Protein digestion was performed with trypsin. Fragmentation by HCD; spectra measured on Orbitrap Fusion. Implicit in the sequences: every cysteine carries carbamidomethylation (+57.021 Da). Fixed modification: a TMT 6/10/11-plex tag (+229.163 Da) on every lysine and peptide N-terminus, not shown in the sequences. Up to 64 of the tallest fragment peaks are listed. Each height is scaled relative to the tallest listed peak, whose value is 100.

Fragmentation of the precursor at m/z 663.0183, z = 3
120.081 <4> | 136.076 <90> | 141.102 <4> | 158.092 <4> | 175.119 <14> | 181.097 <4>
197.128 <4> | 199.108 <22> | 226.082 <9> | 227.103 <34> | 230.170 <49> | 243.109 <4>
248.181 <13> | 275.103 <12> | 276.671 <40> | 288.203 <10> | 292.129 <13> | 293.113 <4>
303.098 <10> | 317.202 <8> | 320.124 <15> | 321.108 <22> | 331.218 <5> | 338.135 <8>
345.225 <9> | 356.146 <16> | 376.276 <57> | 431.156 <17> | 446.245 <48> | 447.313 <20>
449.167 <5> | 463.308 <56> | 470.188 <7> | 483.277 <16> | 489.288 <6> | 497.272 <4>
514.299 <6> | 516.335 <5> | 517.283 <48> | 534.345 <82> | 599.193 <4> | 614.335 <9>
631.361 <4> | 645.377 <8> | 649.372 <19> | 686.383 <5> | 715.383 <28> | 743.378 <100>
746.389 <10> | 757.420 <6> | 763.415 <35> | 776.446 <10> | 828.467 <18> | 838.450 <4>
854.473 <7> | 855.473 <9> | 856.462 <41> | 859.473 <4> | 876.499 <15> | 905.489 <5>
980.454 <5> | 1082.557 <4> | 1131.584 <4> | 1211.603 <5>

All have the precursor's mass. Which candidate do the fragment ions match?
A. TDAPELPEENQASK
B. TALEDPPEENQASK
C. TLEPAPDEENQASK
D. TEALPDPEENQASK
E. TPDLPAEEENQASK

Option: A; peptide: TDAPELPEENQASK. The counts of b and y ions that match are 14 for A, 10 for B, 8 for C, 10 for D and 8 for E.

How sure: confident
Annotated peaks: internal PE-CO (199.108) | internal PE (227.103) | intact tag (230.170) | internal NQ (243.109) | b1 (331.218) | internal PEE-H2O (338.135) | internal PEE (356.146) | y1 (376.276) | b2 (446.245) | y2 (463.308) | internal PEEN (470.188) | a3 (489.288) | y3-H2O (516.335) | b3 (517.283) | y3 (534.345) | b4 (614.335) | y4-NH3 (645.377) | a5 (715.383) | b5 (743.378) | y5 (776.446) | a6 (828.467) | b6-H2O (838.450) | b6 (856.462) | y6 (905.489) | b8 (1082.557) | y8 (1131.584) | b9 (1211.603)